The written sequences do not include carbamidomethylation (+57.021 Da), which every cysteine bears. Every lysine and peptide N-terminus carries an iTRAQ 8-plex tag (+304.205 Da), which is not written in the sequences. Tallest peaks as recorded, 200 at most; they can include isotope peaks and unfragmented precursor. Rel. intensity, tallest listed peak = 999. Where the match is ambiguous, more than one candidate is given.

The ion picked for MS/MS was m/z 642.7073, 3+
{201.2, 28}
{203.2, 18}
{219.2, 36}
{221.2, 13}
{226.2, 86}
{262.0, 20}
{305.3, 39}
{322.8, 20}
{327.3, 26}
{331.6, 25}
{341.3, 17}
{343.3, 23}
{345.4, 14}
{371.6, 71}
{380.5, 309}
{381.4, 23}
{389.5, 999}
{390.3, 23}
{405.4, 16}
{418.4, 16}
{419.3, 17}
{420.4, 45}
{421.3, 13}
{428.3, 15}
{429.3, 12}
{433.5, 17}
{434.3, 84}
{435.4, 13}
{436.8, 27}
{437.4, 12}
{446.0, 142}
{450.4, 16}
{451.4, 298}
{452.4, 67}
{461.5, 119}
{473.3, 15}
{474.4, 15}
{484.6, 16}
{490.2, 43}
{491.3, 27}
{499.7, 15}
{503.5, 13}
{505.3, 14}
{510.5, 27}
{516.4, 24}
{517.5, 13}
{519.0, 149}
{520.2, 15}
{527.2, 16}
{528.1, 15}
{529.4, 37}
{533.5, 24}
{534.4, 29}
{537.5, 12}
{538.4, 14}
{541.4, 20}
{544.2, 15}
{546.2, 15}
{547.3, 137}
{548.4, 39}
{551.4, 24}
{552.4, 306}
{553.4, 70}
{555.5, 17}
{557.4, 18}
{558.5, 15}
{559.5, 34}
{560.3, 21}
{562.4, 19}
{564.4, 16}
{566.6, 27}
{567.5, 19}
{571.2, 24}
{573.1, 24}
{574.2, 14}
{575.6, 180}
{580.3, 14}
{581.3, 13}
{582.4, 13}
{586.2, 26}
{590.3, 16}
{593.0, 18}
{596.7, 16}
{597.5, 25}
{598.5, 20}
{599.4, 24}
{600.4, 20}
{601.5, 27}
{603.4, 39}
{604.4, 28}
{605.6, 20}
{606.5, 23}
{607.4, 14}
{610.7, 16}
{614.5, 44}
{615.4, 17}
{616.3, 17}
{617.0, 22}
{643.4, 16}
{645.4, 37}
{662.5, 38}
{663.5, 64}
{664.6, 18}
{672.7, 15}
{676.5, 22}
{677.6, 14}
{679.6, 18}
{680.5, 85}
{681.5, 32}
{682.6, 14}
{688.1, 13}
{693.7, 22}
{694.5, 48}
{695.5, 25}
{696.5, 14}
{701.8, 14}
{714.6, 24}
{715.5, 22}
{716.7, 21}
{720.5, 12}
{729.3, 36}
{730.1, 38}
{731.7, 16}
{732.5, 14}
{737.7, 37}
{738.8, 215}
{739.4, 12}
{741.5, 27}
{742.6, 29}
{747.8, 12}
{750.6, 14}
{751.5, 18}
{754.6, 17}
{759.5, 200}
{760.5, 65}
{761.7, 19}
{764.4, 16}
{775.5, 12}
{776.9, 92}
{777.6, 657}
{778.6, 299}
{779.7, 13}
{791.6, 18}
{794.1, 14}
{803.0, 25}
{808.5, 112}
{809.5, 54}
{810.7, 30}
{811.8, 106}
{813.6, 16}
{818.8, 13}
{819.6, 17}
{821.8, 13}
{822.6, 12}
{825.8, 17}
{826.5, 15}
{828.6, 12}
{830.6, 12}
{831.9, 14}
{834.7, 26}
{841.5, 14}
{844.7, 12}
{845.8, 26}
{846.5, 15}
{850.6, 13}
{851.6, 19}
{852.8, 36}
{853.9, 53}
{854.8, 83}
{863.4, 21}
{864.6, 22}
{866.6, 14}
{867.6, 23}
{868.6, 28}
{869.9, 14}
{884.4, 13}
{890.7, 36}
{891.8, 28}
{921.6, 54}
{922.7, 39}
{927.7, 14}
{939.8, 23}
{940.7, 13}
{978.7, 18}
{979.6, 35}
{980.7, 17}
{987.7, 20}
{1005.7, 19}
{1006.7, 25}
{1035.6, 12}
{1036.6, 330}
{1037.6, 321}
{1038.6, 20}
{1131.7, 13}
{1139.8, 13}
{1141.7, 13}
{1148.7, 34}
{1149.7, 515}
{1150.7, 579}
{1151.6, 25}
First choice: EIFNLDLPQTK
Chance of being right: 0.99
Calculated monoisotopic mass: 1925.1083 Da; Precursor mass error: -4.3 ppm; Bond coverage: 10 of 10; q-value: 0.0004; Order not shown by the fragments: none
Peak assignments:
389.5: y4++
777.6: y4+
1149.7: b7+
1036.6: b6+
552.4: y2+
778.6: y4+ iso1
451.4: y1+
738.8: b10++ or y10-NH3++
759.5: y4-H2O+
575.6: b7++
519.0: b6++
446.0: y5++
547.3: b2+
461.5: b5++
808.5: b4+
226.2: y1++
680.5: y3+
434.3: b1+
553.4: y2+ iso1
921.6: b5+
809.5: b4+ iso1
694.5: b3+
922.7: b5+ iso1
548.4: b2+ iso1
662.5: y3-H2O+
529.4: b2-H2O+
890.7: y5+
681.5: y3+ iso1
534.4: y2-H2O+
695.5: b3+ iso1
676.5: b3-H2O+
435.4: b1+ iso1

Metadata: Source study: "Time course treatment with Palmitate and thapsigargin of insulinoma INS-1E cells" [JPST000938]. Species sampled: Rattus rattus. Experimental condition: material: INS-1E insulinoma cells; strain: INS-1E. The sample was digested using trypsin. Recorded with CID fragmentation (instrument: LTQ Orbitrap Velos). Fragment masses are of low resolution, good to about 0.5 m/z.